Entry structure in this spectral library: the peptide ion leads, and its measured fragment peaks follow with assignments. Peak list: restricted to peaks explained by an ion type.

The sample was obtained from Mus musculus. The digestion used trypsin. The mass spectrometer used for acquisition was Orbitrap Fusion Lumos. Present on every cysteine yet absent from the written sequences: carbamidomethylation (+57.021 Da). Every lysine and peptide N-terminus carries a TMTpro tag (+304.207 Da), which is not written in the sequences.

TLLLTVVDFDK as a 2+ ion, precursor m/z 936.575
120.082	45	F immonium
406.268	44	b1
451.325	75	y1
519.350	75	b2
566.348	26	y2
632.436	100	b3
713.422	43	y3
745.516	86	b4
828.556	43	b5-H2O
846.560	62	b5
927.502	26	y5
Match confidence: firm

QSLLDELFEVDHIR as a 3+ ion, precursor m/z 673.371
102.055	32	E immonium
110.072	78	H immonium
120.081	100	F immonium
175.120	35	y1
245.076	19	int. DE
305.215	28	cleaved tag
425.263	69	y3
433.275	33	b1
502.298	30	b2-H2O
520.306	56	b2
615.385	17	b3-H2O
633.392	91	b3
639.357	41	y5
746.476	29	b4
768.404	51	y6
861.507	42	b5
915.476	68	y7
990.544	38	b6
Match confidence: firm

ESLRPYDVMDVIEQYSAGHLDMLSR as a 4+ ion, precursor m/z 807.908
101.071	8	Q immonium
102.055	6	E immonium
104.053	4	M immonium
110.072	17	H immonium
136.076	20	Y immonium
167.094	2	int. GH-CO
175.120	6	y1
195.089	4	int. GH
240.100	3	int. EQ-H2O
243.135	2	int. IE
247.076	3	int. MD
258.110	3	int. EQ
262.152	3	y2
375.237	2	y3
376.152	3	int. PYD
395.741	3	b4(2+)
434.258	2	b1
436.227	6	y7(2+)
464.740	3	y8(2+)
506.278	17	y4
583.314	18	b7(2+)
621.306	13	y5
632.850	12	b8(2+)
698.370	5	b9(2+)
734.389	17	y6
755.883	100	b10(2+)
773.454	4	b4-NH3
805.418	42	b11(2+)
861.961	16	b12(2+)
871.447	7	y7
926.485	19	b13(2+)
928.470	14	y8
990.509	5	b14(2+)
999.508	11	y9
1086.542	19	y10
1249.608	9	y11
1360.639	2	y12-NH3
1510.765	3	b10
Match confidence: firm

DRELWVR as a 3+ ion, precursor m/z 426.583
102.056	13	E immonium
112.088	17	R-NH3 immonium
157.109	5	y1-H2O
158.093	24	y1-NH3
159.092	47	W immonium
175.120	100	y1
257.162	11	y2-NH3
258.161	9	int. WV-CO
274.188	22	y2
286.155	7	int. WV
288.676	8	b2(2+)
305.216	17	cleaved tag
353.198	8	b3(2+)
409.742	12	b4(2+)
420.243	15	b1
421.237	10	y6-NH3(2+)
429.750	18	y6(2+)
443.241	6	y3-NH3
460.269	40	y3
502.782	10	b5(2+)
559.316	17	b2-NH3
573.352	32	y4
684.383	8	y5-H2O
688.360	13	b3-NH3
702.396	29	y5
841.471	8	y6-NH3
Match confidence: firm

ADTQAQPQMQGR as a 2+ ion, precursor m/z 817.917
101.072	21	Q immonium
112.088	14	R-NH3 immonium
158.093	17	y1-NH3
175.120	36	y1
232.143	21	y2
305.217	22	cleaved tag
348.258	28	a1
357.161	27	int. PQM
360.202	22	y3
376.254	41	b1
485.220	22	int. QPQM
491.286	69	b2
592.330	28	b3
699.332	64	y6-NH3
716.352	97	y6
720.390	47	b4
791.422	52	b5
809.401	21	parent-NH3(2+)
827.397	15	y7-NH3
844.422	21	y7
915.458	24	y8
919.476	53	b6
1043.509	18	y9
1144.558	100	y10
1403.667	14	b10
Match confidence: firm